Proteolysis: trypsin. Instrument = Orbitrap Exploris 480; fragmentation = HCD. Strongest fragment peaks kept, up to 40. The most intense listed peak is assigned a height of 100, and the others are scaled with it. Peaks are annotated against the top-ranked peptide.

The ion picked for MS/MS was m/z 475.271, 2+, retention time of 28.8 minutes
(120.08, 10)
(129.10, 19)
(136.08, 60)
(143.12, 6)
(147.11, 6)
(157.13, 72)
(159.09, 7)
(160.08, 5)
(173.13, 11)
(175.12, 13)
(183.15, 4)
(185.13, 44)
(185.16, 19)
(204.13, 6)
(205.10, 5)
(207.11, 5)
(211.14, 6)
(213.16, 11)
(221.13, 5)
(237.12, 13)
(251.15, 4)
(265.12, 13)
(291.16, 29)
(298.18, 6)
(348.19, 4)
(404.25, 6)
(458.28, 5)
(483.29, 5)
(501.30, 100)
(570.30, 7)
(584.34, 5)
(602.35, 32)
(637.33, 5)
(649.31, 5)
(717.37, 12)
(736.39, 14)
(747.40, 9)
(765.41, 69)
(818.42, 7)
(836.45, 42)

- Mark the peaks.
  147.11,y1
204.13,y2
291.16,y3
404.25,y4
501.30,y5
251.15,y5^2
602.35,y6
765.41,y7
836.45,y8
185.13,b2
348.19,b3
129.10,y1-18
483.29,y5-18
584.34,y6-18
747.40,y7-18
157.13,a2
183.15,internal-PL-28
211.14,internal-PL
237.12,internal-YT-28
265.12,internal-YT
298.18,internal-PLS
136.08,Imm-Y

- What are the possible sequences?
  LAYTPLSGK
Est. probability: 0.99

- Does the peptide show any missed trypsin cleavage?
  No, none.

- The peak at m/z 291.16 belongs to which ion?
  That peak, m/z 291.16, is y3: the last 3 residues (SGK), charge 1+.